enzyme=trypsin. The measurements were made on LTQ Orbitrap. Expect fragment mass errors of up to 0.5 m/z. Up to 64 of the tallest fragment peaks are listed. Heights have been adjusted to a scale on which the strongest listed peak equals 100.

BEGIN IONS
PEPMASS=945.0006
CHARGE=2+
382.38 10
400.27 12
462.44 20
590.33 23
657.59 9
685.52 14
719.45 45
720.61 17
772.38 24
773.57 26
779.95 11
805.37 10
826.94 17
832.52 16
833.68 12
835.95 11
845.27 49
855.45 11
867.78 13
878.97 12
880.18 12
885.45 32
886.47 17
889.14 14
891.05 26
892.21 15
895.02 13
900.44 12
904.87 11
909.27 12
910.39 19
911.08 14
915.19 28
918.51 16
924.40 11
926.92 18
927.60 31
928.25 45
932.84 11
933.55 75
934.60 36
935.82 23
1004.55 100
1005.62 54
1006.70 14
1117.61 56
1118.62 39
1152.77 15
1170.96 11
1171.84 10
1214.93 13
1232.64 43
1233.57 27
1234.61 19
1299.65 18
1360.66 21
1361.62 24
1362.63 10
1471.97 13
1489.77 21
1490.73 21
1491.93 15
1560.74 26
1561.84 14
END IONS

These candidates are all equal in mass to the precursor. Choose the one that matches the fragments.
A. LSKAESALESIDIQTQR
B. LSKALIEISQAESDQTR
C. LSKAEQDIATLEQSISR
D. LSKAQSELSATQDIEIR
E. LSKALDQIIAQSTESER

Final answer: C, LSKAEQDIATLEQSISR.

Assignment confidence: firm
Fragment matches:
590.33  y5
719.45  y6
832.52  y7
933.55  y8
1004.55  y9
1117.61  y10
1232.64  y11
1360.66  y12
1489.77  y13
1560.74  y14
845.27  y15^2
400.27  b4
772.38  b7
885.45  b8
1299.65  b12
720.61  y6 M+1
886.47  b8 M+1
934.60  y8 M+1
1005.62  y9 M+1
1118.62  y10 M+1
1233.57  y11 M+1
1490.73  y13 M+1
1561.84  y14 M+1